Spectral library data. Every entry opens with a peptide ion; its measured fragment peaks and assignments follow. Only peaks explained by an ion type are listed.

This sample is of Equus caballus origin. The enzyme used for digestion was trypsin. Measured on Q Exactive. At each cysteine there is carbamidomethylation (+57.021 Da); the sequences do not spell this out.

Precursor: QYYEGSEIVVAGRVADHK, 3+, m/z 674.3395
m/z 101.071 | I 77 | annotation a1
m/z 102.055 | I 87 | annotation E immonium
m/z 110.071 | I 335 | annotation H immonium
m/z 129.065 | I 27 | annotation int AG
m/z 129.102 | I 355 | annotation y1-H2O
m/z 130.086 | I 96 | annotation y1-NH3
m/z 136.075 | I 1000 | annotation Y immonium
m/z 147.112 | I 107 | annotation y1
m/z 199.071 | I 37 | annotation int SE-H2O
m/z 215.138 | I 42 | annotation int EI-CO
m/z 217.081 | I 71 | annotation int SE
m/z 243.133 | I 49 | annotation int EI
m/z 256.092 | I 101 | annotation int EGS-H2O
m/z 264.133 | I 163 | annotation a2
m/z 265.117 | I 79 | annotation int YE-CO
m/z 266.160 | I 86 | annotation y2-H2O
m/z 274.102 | I 99 | annotation int EGS
m/z 274.118 | I 117 | annotation b2-H2O
m/z 275.102 | I 27 | annotation b2-NH3
m/z 284.171 | I 158 | annotation y2
m/z 292.128 | I 34 | annotation b2
m/z 293.112 | I 78 | annotation int YE
m/z 350.134 | I 29 | annotation int YEG
m/z 383.264 | I 61 | annotation int IVVA
m/z 387.186 | I 41 | annotation int GSEI
m/z 437.182 | I 34 | annotation b3-H2O
m/z 719.390 | I 33 | annotation y14++
m/z 782.423 | I 56 | annotation y7
m/z 839.317 | I 58 | annotation b7-H2O
m/z 853.460 | I 100 | annotation y8
m/z 860.417 | I 44 | annotation b16-H2O++
m/z 934.519 | I 27 | annotation y9-H2O
m/z 952.405 | I 32 | annotation b8-H2O
m/z 952.528 | I 129 | annotation y9
m/z 1051.595 | I 86 | annotation y10
m/z 1164.683 | I 31 | annotation y11
Match probability: 0.99

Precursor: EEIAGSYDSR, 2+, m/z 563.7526
m/z 102.055 | I 200 | annotation a1
m/z 129.065 | I 93 | annotation int AG
m/z 136.075 | I 156 | annotation Y immonium
m/z 158.092 | I 117 | annotation y1-NH3
m/z 175.119 | I 227 | annotation y1
m/z 231.097 | I 455 | annotation a2
m/z 241.081 | I 274 | annotation b2-H2O
m/z 245.124 | I 97 | annotation y2-NH3
m/z 259.091 | I 584 | annotation b2
m/z 262.150 | I 1000 | annotation y2
m/z 354.165 | I 112 | annotation b3-H2O
m/z 377.176 | I 63 | annotation y3
m/z 627.270 | I 72 | annotation y5
m/z 684.292 | I 511 | annotation y6
m/z 755.329 | I 585 | annotation y7
m/z 868.411 | I 200 | annotation y8
Match probability: 0.99

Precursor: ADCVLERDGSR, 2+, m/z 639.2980
m/z 112.087 | I 235 | annotation R-NH3 immonium
m/z 133.043 | I 724 | annotation C(cam) immonium
m/z 158.092 | I 177 | annotation y1-NH3
m/z 159.076 | I 135 | annotation a2
m/z 175.118 | I 809 | annotation y1
m/z 187.071 | I 159 | annotation b2
m/z 232.111 | I 395 | annotation int CV-CO
m/z 260.106 | I 161 | annotation int CV
m/z 276.064 | I 177 | annotation int DC
m/z 295.653 | I 240 | annotation y5++
m/z 301.161 | I 76 | annotation y3-H2O
m/z 302.145 | I 71 | annotation y3-NH3
m/z 319.107 | I 113 | annotation a3
m/z 319.171 | I 1000 | annotation y3
m/z 347.101 | I 546 | annotation b3
m/z 434.198 | I 131 | annotation y4
m/z 446.169 | I 122 | annotation b4
m/z 466.249 | I 79 | annotation y8++
m/z 537.259 | I 86 | annotation y9-H2O++
m/z 546.265 | I 990 | annotation y9++
m/z 573.272 | I 122 | annotation y5-NH3
m/z 630.291 | I 130 | annotation parent-H2O++
m/z 702.314 | I 310 | annotation y6-NH3
m/z 815.397 | I 488 | annotation y7-NH3
m/z 914.465 | I 160 | annotation y8-NH3
m/z 959.420 | I 334 | annotation b8
m/z 1103.472 | I 61 | annotation b10
Match probability: 0.99

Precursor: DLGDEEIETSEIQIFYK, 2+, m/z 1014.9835
m/z 102.055 | I 286 | annotation E immonium
m/z 120.081 | I 268 | annotation F immonium
m/z 129.102 | I 231 | annotation y1-H2O
m/z 136.075 | I 328 | annotation Y immonium
m/z 147.112 | I 383 | annotation y1
m/z 173.055 | I 293 | annotation int GD
m/z 201.123 | I 1000 | annotation a2
m/z 217.081 | I 190 | annotation int SE
m/z 229.118 | I 429 | annotation b2
m/z 241.081 | I 162 | annotation int EE-H2O
m/z 242.149 | I 250 | annotation int IQ
m/z 243.133 | I 163 | annotation int EI
m/z 245.076 | I 245 | annotation int DE
m/z 259.091 | I 288 | annotation int EE
m/z 286.138 | I 213 | annotation b3
m/z 302.098 | I 234 | annotation int GDE
m/z 310.175 | I 313 | annotation y2
m/z 374.118 | I 157 | annotation int DEE
m/z 431.139 | I 151 | annotation int GDEE
m/z 457.244 | I 358 | annotation y3
m/z 570.328 | I 175 | annotation y4
m/z 1128.585 | I 162 | annotation y9
m/z 1257.625 | I 175 | annotation y10
Match probability: 0.99

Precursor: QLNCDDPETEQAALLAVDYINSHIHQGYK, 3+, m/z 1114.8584
m/z 101.071 | I 578 | annotation a1
m/z 102.055 | I 193 | annotation E immonium
m/z 110.071 | I 349 | annotation H immonium
m/z 129.102 | I 406 | annotation y1-H2O
m/z 130.086 | I 197 | annotation y1-NH3
m/z 133.043 | I 331 | annotation C(cam) immonium
m/z 136.075 | I 462 | annotation Y immonium
m/z 147.112 | I 266 | annotation y1
m/z 185.128 | I 214 | annotation int AL
m/z 200.102 | I 197 | annotation int QA
m/z 214.154 | I 1000 | annotation a2
m/z 224.138 | I 248 | annotation b2-H2O
m/z 225.123 | I 383 | annotation b2-NH3
m/z 227.102 | I 601 | annotation int PE
m/z 231.097 | I 304 | annotation int ET
m/z 242.149 | I 623 | annotation b2
m/z 258.107 | I 226 | annotation int EQ
m/z 266.123 | I 191 | annotation int HQ
m/z 275.080 | I 371 | annotation int NC
m/z 276.064 | I 298 | annotation int CD
m/z 310.139 | I 385 | annotation int PET-H2O
m/z 328.149 | I 353 | annotation int PET
m/z 338.181 | I 211 | annotation b3-H2O
m/z 339.165 | I 589 | annotation b3-NH3
m/z 356.192 | I 607 | annotation b3
m/z 359.153 | I 305 | annotation int TEQ
m/z 367.197 | I 344 | annotation y3
m/z 391.090 | I 496 | annotation int CDD
m/z 457.191 | I 323 | annotation int PETE
m/z 478.227 | I 185 | annotation y4-NH3
m/z 495.256 | I 419 | annotation y4
m/z 499.195 | I 207 | annotation b4-NH3
m/z 505.132 | I 475 | annotation int NCDD
m/z 585.250 | I 434 | annotation int PETEQ
m/z 632.312 | I 850 | annotation y5
m/z 656.287 | I 271 | annotation int PETEQA
m/z 728.263 | I 561 | annotation b6-H2O
m/z 745.398 | I 314 | annotation y6
m/z 746.275 | I 229 | annotation b6
m/z 822.909 | I 200 | annotation y14++
m/z 882.452 | I 287 | annotation y7
m/z 969.485 | I 370 | annotation y8
m/z 1083.528 | I 597 | annotation y9
m/z 1196.609 | I 215 | annotation y10
m/z 1359.681 | I 485 | annotation y11
m/z 1474.705 | I 663 | annotation y12
m/z 1573.774 | I 444 | annotation y13
m/z 1644.806 | I 687 | annotation y14
m/z 1757.898 | I 345 | annotation y15
m/z 1870.975 | I 306 | annotation y16
Match probability: 0.99